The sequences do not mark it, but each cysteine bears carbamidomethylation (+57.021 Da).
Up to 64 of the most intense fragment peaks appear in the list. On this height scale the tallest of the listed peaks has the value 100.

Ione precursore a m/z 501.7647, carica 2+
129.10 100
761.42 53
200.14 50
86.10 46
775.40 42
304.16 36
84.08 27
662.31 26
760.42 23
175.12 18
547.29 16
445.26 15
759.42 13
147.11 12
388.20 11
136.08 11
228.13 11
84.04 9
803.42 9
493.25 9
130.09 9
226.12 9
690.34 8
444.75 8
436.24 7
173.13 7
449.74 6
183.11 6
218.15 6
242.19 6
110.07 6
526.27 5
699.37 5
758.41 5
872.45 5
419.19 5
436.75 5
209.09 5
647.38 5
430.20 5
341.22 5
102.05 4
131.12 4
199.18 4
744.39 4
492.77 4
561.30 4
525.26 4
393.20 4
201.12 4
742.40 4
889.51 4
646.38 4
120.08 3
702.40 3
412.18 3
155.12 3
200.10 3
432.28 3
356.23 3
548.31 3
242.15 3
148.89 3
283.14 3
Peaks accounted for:
m/z 175.12: y1
m/z 304.16: y2
m/z 419.19: y3
m/z 662.31: y5
m/z 775.40: y6
m/z 388.20: y6^2+
m/z 228.13: b2
m/z 341.22: b3
m/z 699.37: b6
m/z 200.14: a2
m/z 493.25: prec-NH3^2+
m/z 84.04: imm. E-H2O
m/z 84.08: imm. K-NH3
m/z 86.10: imm. L/I
m/z 102.05: imm. E
Best match: NLLDKDER (confidence 0.99)
Formula: C41H71N13O16
Error: +0.7 ppm
Intensity explained: 41%
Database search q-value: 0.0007
Precursor neutral mass: 1001.515 Da
Order taken from the database: N1-L2, D4-K5

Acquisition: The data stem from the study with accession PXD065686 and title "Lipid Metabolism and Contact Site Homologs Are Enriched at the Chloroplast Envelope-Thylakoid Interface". Sample source (organism): Lathyrus oleraceus. Sample details: material: chloroplast membrane fraction; extract: sucrose gradient membrane fraction, in-gel tryptic digest. The protease here was trypsin. The spectra were recorded on Orbitrap Eclipse.